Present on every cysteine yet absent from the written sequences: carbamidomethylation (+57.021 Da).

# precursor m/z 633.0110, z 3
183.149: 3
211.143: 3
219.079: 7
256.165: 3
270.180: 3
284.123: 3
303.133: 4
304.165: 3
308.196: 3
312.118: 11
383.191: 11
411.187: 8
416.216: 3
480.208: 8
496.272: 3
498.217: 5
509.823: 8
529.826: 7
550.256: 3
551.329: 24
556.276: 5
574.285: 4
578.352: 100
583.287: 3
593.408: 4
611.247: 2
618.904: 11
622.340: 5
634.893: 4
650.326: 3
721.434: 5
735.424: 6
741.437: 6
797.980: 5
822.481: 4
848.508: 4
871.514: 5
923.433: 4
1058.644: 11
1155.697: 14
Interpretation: [Gln->pyro-Glu]-QEAVSMIPPLLLNVRPH
Probability: 0.90
Lower-ranked matches: nothing close
Precursor mass error: -9.5 ppm; Species: Homo sapiens; Measured neutral mass: 1896.011 Da; Residues the ladder does not order: Q1-A3, P9-L10, N13-H17
Peak annotations: 183.149 -> int IP-CO | 211.143 -> int IP | 219.079 -> int SM | 284.123 -> a3 | 308.196 -> int IPP | 312.118 -> b3 | 383.191 -> a4 | 411.187 -> b4 | 480.208 -> b5-H2O | 498.217 -> b5 | 529.826 -> y9 2+ | 578.352 -> y10 2+ | 611.247 -> b6-H2O | 622.340 -> y5 | 634.893 -> y11 2+ | 735.424 -> y6 | 848.508 -> y7 | 1058.644 -> y9 | 1155.697 -> y10

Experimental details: The biological source of the sample is Homo sapiens. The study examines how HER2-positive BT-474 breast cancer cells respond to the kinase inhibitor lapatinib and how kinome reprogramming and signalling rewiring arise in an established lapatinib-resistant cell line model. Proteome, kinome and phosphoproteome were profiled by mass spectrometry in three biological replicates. Sample details: strain: BT-474; material: cultured breast cancer cells; extract: full proteome, hydrophilic strong anion exchange fractionation; fraction: 4. The spectra were recorded with HCD fragmentation.